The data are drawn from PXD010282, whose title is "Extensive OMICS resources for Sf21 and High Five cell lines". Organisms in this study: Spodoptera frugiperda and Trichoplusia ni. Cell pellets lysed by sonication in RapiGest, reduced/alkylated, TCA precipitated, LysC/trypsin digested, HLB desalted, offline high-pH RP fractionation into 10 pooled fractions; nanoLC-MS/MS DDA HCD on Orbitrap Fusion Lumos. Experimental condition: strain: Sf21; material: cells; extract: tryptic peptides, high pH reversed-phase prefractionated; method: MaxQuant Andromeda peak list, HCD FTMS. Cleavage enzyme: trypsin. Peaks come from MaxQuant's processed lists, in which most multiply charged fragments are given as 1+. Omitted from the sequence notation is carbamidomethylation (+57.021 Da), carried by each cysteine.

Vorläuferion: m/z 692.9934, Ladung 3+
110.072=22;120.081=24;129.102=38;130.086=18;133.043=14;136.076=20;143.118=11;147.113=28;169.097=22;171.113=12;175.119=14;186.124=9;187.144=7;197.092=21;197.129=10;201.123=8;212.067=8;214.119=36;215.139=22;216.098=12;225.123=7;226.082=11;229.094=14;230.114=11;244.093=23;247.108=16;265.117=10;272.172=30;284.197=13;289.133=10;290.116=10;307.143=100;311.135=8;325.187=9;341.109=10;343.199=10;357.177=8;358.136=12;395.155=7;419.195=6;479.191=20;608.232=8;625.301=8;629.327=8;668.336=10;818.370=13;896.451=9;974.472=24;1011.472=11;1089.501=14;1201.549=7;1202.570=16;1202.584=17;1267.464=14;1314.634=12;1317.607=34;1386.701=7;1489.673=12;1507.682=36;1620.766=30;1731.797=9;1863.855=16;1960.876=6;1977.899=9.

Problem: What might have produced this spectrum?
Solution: VNNELW(kyn)DLDRPLEGDCK (fairly confident)

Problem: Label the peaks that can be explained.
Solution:
y1-H2O 129.102
y1-NH3 130.086
Imm-C(cam) 133.043
y1 147.113
a2 186.124
b2-NH3 197.092
b2 214.119
internal-NE-CO 216.098
internal-NE-H2O 226.082
internal-NN 229.094
internal-NE 244.093
y2-H2O 289.133
y2-NH3 290.116
y2 307.143
b3-NH3 311.135
internal-NEL 357.177
internal-NNE 358.136
internal-LW(kyn)D 419.195
y4 479.191
y5 608.232
y7 818.370
y8 974.472
y9 1089.501
y10 1202.584
y11 1317.607
y12-H2O 1489.673
y12 1507.682
y13 1620.766
y14-H2O 1731.797
y15 1863.855
y16-NH3 1960.876
y16 1977.899